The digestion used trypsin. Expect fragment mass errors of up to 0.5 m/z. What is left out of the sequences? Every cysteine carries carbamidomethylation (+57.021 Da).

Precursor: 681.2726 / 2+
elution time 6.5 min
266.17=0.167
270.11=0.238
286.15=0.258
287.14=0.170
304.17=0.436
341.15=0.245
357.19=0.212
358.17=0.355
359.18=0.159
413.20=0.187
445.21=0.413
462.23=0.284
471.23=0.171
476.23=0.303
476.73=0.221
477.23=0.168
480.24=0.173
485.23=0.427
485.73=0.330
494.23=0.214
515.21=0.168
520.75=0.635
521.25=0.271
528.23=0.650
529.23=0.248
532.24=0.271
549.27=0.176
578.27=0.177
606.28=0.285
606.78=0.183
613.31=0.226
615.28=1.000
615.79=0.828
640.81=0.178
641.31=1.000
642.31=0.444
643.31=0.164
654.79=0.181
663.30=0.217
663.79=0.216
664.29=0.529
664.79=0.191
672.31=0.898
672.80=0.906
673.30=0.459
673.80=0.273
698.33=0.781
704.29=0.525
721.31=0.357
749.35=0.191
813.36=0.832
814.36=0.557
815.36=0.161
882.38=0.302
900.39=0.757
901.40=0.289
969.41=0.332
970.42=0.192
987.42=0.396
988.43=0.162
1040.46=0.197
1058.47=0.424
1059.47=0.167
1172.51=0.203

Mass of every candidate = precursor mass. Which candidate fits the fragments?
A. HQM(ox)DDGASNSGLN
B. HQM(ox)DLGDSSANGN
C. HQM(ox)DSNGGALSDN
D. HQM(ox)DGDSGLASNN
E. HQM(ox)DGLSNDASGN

Candidate B. Matched b and y ion counts: 6 for A, 17 for B, 4 for C, 4 for D and 7 for E.

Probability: 99%
Peaks accounted for:
266.17	b(2)+
286.15	y(3)-H2O+
304.17	y(3)+
357.19	y(4)-H2O+
413.20	b(3)+
462.23	y(5)+
494.23	b(9)++
528.23	b(4)+
529.23	b(4)+ isotope
532.24	y(6)-NH3+
549.27	y(6)+
613.31	a(5)+
615.28	b(12)++
641.31	b(5)+
642.31	b(5)+ isotope
664.29	y(7)+
672.31	precursor-H2O++
698.33	b(6)+
721.31	y(8)+
813.36	b(7)+
814.36	b(7)+ isotope
882.38	b(8)-H2O+
900.39	b(8)+
901.40	b(8)+ isotope
969.41	b(9)-H2O+
987.42	b(9)+
988.43	b(9)+ isotope
1040.46	b(10)-H2O+
1058.47	b(10)+
1059.47	b(10)+ isotope
1172.51	b(11)+